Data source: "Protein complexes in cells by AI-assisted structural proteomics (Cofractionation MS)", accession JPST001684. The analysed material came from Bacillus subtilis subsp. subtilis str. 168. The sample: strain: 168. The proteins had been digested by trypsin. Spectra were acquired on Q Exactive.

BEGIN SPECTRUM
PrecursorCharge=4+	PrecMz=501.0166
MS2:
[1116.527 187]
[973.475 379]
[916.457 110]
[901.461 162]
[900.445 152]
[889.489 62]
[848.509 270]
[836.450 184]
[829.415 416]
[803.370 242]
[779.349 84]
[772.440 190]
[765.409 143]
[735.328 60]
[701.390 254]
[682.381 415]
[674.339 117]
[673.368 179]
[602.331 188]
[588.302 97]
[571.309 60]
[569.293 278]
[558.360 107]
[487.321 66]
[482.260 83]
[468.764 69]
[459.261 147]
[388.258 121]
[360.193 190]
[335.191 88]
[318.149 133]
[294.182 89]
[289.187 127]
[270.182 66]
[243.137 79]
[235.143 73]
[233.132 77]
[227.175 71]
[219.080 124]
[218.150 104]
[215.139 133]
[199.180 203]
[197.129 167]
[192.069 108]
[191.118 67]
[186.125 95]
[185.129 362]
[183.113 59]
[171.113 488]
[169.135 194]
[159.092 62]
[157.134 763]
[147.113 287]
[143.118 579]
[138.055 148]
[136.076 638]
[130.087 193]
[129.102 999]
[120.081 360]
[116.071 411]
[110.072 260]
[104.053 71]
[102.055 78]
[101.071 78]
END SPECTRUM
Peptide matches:
- LAGGKPVYVE[Methyl]GLEENHFK - about even
Neutral mass: 2000.037 Da
Peak labels:
- immonium E, 102.055
- immonium H, 110.072
- immonium F, 120.081
- y1-H2O, 129.102
- y1-NH3, 130.087
- immonium Y, 136.076
- y1, 147.113
- a2, 157.134
- b2, 185.129
- y2, 294.182
- internal PVY, 360.193
- internal PVYV, 459.261
- y6, 803.370
- y16-NH3 2+, 900.445
- y7, 916.457
- y8, 973.475
- y9, 1116.527